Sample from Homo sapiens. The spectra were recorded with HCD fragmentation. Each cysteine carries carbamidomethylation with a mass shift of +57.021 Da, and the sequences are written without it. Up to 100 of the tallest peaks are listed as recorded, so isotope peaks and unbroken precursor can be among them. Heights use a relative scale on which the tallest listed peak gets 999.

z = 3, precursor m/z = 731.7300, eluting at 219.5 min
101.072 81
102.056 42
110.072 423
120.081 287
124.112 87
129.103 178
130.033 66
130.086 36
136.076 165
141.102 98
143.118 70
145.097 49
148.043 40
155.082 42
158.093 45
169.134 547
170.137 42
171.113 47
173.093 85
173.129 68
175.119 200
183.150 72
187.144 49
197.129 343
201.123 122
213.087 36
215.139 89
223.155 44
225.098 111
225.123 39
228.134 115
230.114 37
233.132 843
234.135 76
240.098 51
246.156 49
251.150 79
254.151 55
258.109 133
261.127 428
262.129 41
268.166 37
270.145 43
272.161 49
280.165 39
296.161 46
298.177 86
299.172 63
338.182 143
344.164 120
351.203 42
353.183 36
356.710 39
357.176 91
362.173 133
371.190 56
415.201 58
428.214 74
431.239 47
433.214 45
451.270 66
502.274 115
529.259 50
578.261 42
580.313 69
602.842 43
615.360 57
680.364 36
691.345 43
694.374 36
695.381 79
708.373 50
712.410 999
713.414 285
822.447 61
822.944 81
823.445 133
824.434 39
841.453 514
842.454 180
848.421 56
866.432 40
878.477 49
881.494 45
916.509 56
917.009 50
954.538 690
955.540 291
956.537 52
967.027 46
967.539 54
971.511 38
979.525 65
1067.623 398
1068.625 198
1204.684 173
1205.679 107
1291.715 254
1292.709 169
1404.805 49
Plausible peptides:
* M[Oxidation]LTAVQEISHLIEPLANAAR [99%]
Modifications: oxidation on M1
Chemical formula: C95H161N27O30S
Mass error: +2.7 ppm
Backbone bonds with an ion: 15 of 19
Species: Homo sapiens
Residues whose order the peaks leave open: M1-L2, V5-E7, N17-A18
Peak identities:
- imm. Q, 101.072
- imm. E, 102.056
- imm. H, 110.072
- int(AV-CO), 143.118
- int(TA-CO), 145.097
- int(TA-H2O), 155.082
- y1-NH3, 158.093
- int(AV), 171.113
- int(TA), 173.093
- int(IS-CO), 173.129
- y1, 175.119
- int(LT-CO), 187.144
- b2-CH4SO, 197.129
- int(IS), 201.123
- int(LT), 215.139
- int(HL-CO), 223.155
- int(SH), 225.098
- int(VQ), 228.134
- int(QE-CO), 230.114
- a2, 233.132
- a2 isotope, 234.135
- int(QE-H2O), 240.098
- y2, 246.156
- int(HL), 251.150
- int(TAV-H2O), 254.151
- int(QE), 258.109
- b2, 261.127
- b2 isotope, 262.129
- int(TAV), 272.161
- b3-CH4SO, 298.177
- int(AVQ), 299.172
- int(ISH), 338.182
- b3-H2O, 344.164
- int(QEI-H2O), 353.183
- y7(2+), 356.710
- int(VQE), 357.176
- b3, 362.173
- int(QEI), 371.190
- b4-H2O, 415.201
- int(AVQE), 428.214
- y4, 431.239
- b4, 433.214
- int(ISHL), 451.270
- y5, 502.274
- y11(2+), 602.842
- y6, 615.360
- y7-NH3, 695.381
- y7, 712.410
- y7 isotope, 713.414
- y15-H2O(2+), 822.447
- y15-NH3(2+), 822.944
- y8-H2O, 823.445
- y8-NH3, 824.434
- y8, 841.453
- y8 isotope, 842.454
- y17(2+), 916.509
- y17(2+) isotope, 917.009
- y9, 954.538
- y9 isotope, 955.540
- y9 2nd isotope, 956.537
- y18(2+), 967.027
- y10, 1067.623
- y10 isotope, 1068.625
- y11, 1204.684
- y11 isotope, 1205.679
- y12, 1291.715
- y12 isotope, 1292.709
- y13, 1404.805